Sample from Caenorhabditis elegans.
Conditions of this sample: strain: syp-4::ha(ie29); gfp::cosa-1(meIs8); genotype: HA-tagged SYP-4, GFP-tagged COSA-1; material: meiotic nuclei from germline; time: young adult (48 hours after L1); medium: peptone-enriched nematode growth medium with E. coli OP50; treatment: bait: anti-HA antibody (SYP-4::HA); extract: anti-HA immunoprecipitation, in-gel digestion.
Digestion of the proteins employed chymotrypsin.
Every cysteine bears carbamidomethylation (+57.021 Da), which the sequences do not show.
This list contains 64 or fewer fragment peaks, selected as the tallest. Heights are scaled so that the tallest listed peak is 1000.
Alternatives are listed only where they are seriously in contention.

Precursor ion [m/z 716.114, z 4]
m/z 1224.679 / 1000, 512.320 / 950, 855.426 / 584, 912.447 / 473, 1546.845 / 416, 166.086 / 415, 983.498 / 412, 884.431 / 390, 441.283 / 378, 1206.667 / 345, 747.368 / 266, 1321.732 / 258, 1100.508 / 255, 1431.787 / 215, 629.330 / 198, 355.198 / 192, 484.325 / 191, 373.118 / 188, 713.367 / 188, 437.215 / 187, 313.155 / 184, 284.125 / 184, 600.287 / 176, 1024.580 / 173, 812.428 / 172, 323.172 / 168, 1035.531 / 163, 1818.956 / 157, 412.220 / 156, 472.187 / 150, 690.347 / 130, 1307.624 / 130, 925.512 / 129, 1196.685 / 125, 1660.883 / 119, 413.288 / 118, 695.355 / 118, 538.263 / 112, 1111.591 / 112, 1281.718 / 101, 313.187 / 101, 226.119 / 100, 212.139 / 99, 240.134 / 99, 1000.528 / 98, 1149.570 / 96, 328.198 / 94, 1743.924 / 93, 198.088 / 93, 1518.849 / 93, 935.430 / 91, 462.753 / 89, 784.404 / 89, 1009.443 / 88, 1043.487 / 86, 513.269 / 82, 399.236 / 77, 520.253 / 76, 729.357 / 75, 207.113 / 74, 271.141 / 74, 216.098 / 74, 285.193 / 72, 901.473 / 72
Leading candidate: KAGAIAPCDVKLPPQNTGMGPEKTSFF (99%)
PTMs: only the fixed ones; Molecular formula: C127H201N33O38S2; Matched intensity: 78%; Bonds covered: 17 of 26; Precursor neutral mass: 2860.427 Da
Marked peaks: 166.086 -> y1 | 313.155 -> y2 | 629.330 -> y5 | 855.426 -> y7 | 912.447 -> y8 | 1043.487 -> y9 | 1100.508 -> y10 | 328.198 -> b4 | 441.283 -> b5 | 512.320 -> b6 | 884.431 -> b9 | 983.498 -> b10 | 1111.591 -> b11 | 1224.679 -> b12 | 1321.732 -> b13 | 1546.845 -> b15 | 1660.883 -> b16 | 1818.956 -> b18 | 240.134 -> b3-NH3 | 212.139 -> b5-H2O 2+ | 1206.667 -> b12-H2O | 1743.924 -> b17-H2O | 901.473 -> b18-NH3 2+ | 413.288 -> a5 | 484.325 -> a6 | 1196.685 -> a12 | 1518.849 -> a15 | 198.088 -> int(NT-H2O) | 216.098 -> int(NT) | 226.119 -> int(PQ) | 284.125 -> int(GPE) | 313.187 -> int(AGAI) | 323.172 -> int(PPQ) | 355.198 -> int(PEK) | 373.118 -> int(PCD) | 412.220 -> int(GPEK) | 437.215 -> int(PPQN) | 472.187 -> int(PCDV) | 538.263 -> int(PPQNT) | 690.347 -> int(PEKTSF) | 713.367 -> int(PCDVKL)